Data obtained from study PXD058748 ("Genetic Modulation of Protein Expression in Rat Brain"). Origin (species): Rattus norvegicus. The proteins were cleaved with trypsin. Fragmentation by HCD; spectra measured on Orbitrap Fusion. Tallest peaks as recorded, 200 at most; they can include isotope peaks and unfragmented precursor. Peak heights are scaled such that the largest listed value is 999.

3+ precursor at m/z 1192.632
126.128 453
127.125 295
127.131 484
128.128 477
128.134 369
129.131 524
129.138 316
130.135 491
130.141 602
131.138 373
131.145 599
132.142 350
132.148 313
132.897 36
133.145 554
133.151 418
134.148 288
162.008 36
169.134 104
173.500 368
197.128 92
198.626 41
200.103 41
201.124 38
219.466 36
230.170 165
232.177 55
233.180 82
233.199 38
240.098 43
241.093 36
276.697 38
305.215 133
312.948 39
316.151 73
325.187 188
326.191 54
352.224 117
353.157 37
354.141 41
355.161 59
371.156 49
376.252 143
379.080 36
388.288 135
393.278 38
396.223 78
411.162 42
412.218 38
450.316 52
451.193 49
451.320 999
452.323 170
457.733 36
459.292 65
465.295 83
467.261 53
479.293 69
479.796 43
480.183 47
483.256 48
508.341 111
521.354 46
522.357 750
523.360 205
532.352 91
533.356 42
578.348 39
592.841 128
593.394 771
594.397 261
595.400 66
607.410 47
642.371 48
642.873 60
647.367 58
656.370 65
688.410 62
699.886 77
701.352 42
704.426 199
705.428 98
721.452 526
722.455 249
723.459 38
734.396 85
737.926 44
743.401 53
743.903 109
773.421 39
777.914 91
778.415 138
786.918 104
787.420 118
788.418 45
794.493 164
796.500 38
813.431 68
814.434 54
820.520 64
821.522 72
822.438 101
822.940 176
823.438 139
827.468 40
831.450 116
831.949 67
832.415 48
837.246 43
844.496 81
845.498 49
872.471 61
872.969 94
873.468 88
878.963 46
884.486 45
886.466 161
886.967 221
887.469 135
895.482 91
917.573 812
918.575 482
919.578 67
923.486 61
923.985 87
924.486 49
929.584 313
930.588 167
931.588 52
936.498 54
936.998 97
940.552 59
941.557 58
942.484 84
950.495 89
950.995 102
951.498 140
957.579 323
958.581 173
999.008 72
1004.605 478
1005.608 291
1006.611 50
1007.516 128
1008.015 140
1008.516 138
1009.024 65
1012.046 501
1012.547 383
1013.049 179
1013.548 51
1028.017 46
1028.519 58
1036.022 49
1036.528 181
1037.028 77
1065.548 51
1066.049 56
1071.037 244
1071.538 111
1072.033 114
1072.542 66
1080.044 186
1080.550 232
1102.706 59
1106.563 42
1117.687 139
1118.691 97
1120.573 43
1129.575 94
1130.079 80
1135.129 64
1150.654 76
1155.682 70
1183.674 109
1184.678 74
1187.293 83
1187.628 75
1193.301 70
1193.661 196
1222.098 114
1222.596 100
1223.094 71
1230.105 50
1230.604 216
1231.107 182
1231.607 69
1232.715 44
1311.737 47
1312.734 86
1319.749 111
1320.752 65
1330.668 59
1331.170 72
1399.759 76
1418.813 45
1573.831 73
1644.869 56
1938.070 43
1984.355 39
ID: [TMTpro]-ARPSQLPEQSSSAQQNGSVSDISPVQAAK[TMTpro]
P(correct): 99%
Other contenders: -
PTMs: a TMTpro tag on the N-terminus and a TMTpro tag on K29
Chemical formula: C138[13C]14H253N41[15N]4O53
Intensity explained: 71%
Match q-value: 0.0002
Order taken from the database: P3-Q5, P7-E8
Fragment ions: 451.32 y1, 522.36 y2, 593.39 y3, 721.45 y4, 820.52 y5, 917.57 y6, 459.29 y6^2, 1004.61 y7, 1117.69 y8, 1232.72 y9, 1319.75 y10, 1418.81 y11, 376.25 b1, 532.35 b2, 844.50 b5, 957.58 b6, 479.29 b6^2, 1183.67 b8, 1311.74 b9, 656.37 b9^2, 699.89 b10^2, 743.40 b11^2, 786.92 b12^2, 822.44 b13^2, 886.47 b14^2, 950.50 b15^2, 1007.52 b16^2, 1036.02 b17^2, 1230.11 b21^2, 704.43 y4-17, 773.42 y13-17^2, 827.47 b5-17, 940.55 b6-17, 647.37 b9-18^2, 734.40 b11-18^2, 777.91 b12-18^2, 813.43 b13-18^2, 999.01 b16-17^2, 1071.04 b18-17^2, 1120.57 b19-17^2, 929.58 a6, 1155.68 a8, 169.13 internal-PV-28, 197.13 internal-PV, 200.10 internal-AQ, 201.12 internal-IS, 316.15 internal-SDI, 325.19 internal-PVQ, 355.16 internal-PEQ, 396.22 internal-PVQA, 412.22 internal-SPVQ, 467.26 internal-PVQAA, 305.22 cleaved tag, 126.13 tag reporter, 127.13 tag reporter, 127.13 tag reporter, 128.13 tag reporter, 128.13 tag reporter, 129.13 tag reporter, 129.14 tag reporter, 130.14 tag reporter, 130.14 tag reporter, 131.14 tag reporter, 131.15 tag reporter, 132.14 tag reporter, 132.15 tag reporter, 133.15 tag reporter, 133.15 tag reporter, 134.15 tag reporter, 326.19 internal-PVQ+i, 452.32 y1+i, 479.80 b6^2+i, 523.36 y2+i, 533.36 b2+i, 594.40 y3+i, 595.40 y3+2i, 705.43 y4-17+i, 722.46 y4+i, 723.46 y4+2i, 778.42 b12-18^2+i, 787.42 b12^2+i, 822.94 b13^2+i, 823.44 b13^2+2i, 845.50 b5+i, 886.97 b14^2+i, 887.47 b14^2+2i, 918.58 y6+i, 919.58 y6+2i, 930.59 a6+i, 931.59 a6+2i, 941.56 b6-17+i, 951.00 b15^2+i, 951.50 b15^2+2i, 958.58 b6+i, 1005.61 y7+i, 1006.61 y7+2i, 1008.02 b16^2+i, 1008.52 b16^2+2i, 1009.02 b16^2+3i, 1071.54 b18-17^2+i, 1072.03 b18-17^2+2i, 1072.54 b18-17^2+3i, 1118.69 y8+i, 1184.68 b8+i, 1320.75 y10+i